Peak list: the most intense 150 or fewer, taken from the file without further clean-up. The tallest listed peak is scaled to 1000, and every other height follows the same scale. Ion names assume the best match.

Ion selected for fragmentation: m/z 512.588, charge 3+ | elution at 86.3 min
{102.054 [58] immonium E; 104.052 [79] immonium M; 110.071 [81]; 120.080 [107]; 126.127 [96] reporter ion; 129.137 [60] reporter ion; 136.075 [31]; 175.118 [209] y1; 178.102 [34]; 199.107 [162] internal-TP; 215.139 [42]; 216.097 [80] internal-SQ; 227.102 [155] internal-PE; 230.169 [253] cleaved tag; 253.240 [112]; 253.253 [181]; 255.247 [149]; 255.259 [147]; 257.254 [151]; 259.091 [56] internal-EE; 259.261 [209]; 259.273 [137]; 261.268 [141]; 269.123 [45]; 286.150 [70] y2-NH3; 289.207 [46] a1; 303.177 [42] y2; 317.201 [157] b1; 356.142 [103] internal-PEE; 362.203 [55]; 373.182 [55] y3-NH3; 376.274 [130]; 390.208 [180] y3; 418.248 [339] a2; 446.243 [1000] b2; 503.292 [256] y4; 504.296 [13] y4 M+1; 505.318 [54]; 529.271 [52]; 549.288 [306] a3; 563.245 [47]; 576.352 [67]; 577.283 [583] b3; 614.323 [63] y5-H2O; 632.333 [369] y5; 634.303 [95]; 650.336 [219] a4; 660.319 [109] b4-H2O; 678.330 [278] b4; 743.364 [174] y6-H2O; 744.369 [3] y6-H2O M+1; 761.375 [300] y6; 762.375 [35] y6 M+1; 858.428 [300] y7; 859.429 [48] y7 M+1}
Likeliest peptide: [TMT6plex]-SEMTPEELSQR (almost certain)
Monoisotopic mass: 1534.7500 Da
Backbone bonds with an ion: 10 of 10
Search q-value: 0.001
Organism: Mytilus galloprovincialis
Measured neutral mass: 1534.742 Da
Order taken from the database: none

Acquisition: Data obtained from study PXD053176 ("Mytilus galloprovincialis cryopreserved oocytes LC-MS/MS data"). Biological source: Mytilus galloprovincialis. The sample: material: oocytes; multiplexed conditions: seawater control, DMSO 1.5 M, ethylene glycol 1.5 M, each cryoprotectant with flash freezing or monitored slow freezing; fraction: 1. Proteins were proteolysed with trypsin. Acquisition was done on LTQ Orbitrap Elite.